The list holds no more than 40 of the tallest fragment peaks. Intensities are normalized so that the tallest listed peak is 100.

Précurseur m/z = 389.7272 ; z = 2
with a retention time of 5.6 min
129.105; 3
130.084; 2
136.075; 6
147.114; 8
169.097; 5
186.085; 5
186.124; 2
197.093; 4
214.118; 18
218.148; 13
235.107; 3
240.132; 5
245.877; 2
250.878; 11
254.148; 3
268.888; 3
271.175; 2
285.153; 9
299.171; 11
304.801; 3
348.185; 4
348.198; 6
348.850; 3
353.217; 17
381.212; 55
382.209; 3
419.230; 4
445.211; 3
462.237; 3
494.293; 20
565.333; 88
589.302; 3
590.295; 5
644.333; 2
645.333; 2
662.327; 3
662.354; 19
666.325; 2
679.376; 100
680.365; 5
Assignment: VNAIYAK
Posterior probability: 99%
Runners-up: n/a
Mods: none; Chemical formula: C36H59N9O10; Monoisotopic mass: 777.4385 Da; Intensity explained: 80%; Measured neutral mass: 777.440 Da
Interpreted peaks: 130.084 (y1-NH3); 136.075 (Imm-Y); 147.114 (y1); 186.085 (int. NA); 186.124 (a2); 197.093 (b2-NH3); 214.118 (b2); 218.148 (y2); 235.107 (int. YA); 285.153 (b3); 299.171 (int. NAI); 381.212 (y3); 419.230 (int. AIYA); 462.237 (int. NAIY); 494.293 (y4); 565.333 (y5); 662.354 (y6-NH3); 679.376 (y6)

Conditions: The protease used was trypsin. Which instrument? TripleTOF 5600.